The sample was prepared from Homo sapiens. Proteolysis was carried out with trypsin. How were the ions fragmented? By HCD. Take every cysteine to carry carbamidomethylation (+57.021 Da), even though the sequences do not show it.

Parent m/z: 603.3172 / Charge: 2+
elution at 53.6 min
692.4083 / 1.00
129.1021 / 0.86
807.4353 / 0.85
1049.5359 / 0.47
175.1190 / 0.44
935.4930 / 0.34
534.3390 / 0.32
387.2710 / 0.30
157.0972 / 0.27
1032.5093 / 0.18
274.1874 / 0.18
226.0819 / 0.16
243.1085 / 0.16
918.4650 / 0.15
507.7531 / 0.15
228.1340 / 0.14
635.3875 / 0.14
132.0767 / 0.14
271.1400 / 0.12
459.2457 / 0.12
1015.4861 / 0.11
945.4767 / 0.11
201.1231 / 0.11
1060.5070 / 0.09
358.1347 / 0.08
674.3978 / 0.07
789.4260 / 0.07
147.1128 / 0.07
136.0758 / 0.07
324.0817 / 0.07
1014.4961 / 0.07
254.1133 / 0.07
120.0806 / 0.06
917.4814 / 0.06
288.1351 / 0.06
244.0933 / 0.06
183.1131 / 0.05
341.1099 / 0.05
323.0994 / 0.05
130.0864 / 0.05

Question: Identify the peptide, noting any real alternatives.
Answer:
1) [Carbamyl]-INQDGTFLVR (0.99)

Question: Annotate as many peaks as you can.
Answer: Imm-F 120.0806, a1 129.1021, b1 157.0972, y1 175.1190, int(NQ) 243.1085, int(QD) 244.0933, b2-NH3 254.1133, b2 271.1400, y2 274.1874, int(NQD) 358.1347, y3 387.2710, y8-H2O^2 459.2457, y4 534.3390, y5 635.3875, y6-H2O 674.3978, y6 692.4083, y7-H2O 789.4260, y7 807.4353, y8-H2O 917.4814, y8-NH3 918.4650, y8 935.4930, b9-NH3 1014.4961, y9-NH3 1032.5093, y9 1049.5359

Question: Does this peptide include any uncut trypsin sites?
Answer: No missed cleavages.

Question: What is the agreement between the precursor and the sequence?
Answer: Compared with the calculated m/z (603.3173), the error amounts to -0.2 ppm.

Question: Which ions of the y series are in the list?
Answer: y1, y2, y3, y4, y5, y6, y7, y8 and y9.

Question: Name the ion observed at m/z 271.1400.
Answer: The annotation at m/z 271.1400 is b2, which stands for the first 2 residues (IN), charge 1+.